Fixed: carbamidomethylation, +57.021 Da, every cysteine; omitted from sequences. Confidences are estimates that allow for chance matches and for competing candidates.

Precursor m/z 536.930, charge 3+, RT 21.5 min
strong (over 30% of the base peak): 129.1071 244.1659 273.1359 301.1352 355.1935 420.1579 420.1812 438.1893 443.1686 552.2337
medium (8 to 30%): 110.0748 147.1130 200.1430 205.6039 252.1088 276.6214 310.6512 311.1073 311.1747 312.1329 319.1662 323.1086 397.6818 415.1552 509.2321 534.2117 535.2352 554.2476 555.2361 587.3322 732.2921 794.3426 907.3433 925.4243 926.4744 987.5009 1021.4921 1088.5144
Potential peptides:
1) HYHNIENNTLEPK - very strong, 99%
PTMs: none | Formula: C70H105N21O23 | Explained intensity: 52% | Bond coverage: 7 of 12 | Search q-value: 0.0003 | Measured neutral mass: 1607.768 Da
Peak assignments:
| m/z | ion |
|---|---|
| 147.1130 | y1 |
| 244.1659 | y2 |
| 252.1088 | internal HN |
| 273.1359 | a2 |
| 276.6214 | b4^2 |
| 301.1352 | b2 |
| 355.1935 | y3-H2O |
| 397.6818 | b6^2 |
| 420.1812 | b3-H2O |
| 438.1893 | b3 |
| 534.2117 | b4-H2O |
| 552.2337 | b4 |
| 587.3322 | y5 |
| 794.3426 | b6 |
| 926.4744 | y8-H2O |

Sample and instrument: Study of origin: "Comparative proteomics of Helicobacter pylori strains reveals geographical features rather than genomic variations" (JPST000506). Sample conditions: organism: Helicobacter pylori. enzyme=trypsin.